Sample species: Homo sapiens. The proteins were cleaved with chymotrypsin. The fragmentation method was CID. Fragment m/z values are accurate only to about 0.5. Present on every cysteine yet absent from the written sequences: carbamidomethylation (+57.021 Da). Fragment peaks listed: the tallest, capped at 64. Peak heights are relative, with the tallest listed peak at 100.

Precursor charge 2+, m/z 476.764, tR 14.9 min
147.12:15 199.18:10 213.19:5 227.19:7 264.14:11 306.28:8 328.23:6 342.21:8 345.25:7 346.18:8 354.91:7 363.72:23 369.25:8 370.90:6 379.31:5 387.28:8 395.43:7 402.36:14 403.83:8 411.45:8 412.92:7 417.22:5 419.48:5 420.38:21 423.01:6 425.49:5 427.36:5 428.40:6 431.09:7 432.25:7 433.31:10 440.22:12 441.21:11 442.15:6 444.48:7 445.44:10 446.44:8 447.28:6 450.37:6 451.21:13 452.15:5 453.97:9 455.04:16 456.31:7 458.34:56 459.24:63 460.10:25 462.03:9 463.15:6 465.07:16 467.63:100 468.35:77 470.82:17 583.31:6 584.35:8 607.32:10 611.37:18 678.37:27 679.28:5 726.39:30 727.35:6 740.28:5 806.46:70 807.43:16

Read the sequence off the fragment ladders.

From precursor m/z 476.764 and charge 2+, the neutral mass comes to 951.513 Da.

We read the y series from the C-terminus, starting from water plus a proton (19.018):
y1 147.12: +128.10 = K/Q
y3 346.18: +199.06 = a gap that may be A + K/Q (this step gives no order)
y4 417.22: +71.04 = A
y6 611.37: +194.15 = a gap that may be G + H, or P + P (this step gives no order)
y7 726.39: +115.02 = D
Last y ion to MH+: 226.13 = a gap that may be E + P, or L/I + L/I (this step gives no order)

We read the b series from the N-terminus, starting from a proton (1.007):
b2 227.19: +226.18 = a gap that may be E + P, or L/I + L/I (this step gives no order)
b3 342.21: +115.02 = D
b 607.32: +265.11 = a gap that may be H + K/Q (this step gives no order)
b 678.37: +71.05 = A
b 806.46: +128.09 = K/Q
Going from the last b ion to the whole peptide (MH+ minus water): 128.05 = K/Q

Combined: [226.18 Da]D[194.15 Da]AA(K/Q)(K/Q). These steps give only the mass of each gap.

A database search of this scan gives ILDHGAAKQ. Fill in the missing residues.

The gap of 226.18 is IL, calculated 226.168.
The gap of 194.15 is HG, calculated 194.080.
The peptide's calculated mass is 951.514 Da.

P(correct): 99%
Interpreted peaks: 147.12 y1, 346.18 y3, 417.22 y4, 611.37 y6, 306.28 y6++, 726.39 y7, 363.72 y7++, 420.38 y8++, 227.19 b2, 342.21 b3, 607.32 b6, 678.37 b7, 806.46 b8, 328.23 y3-H2O, 456.31 y5-H2O, 199.18 a2, 467.63 precursor-H2O++, 679.28 b7 isotope, 727.35 y7 isotope, 807.43 b8 isotope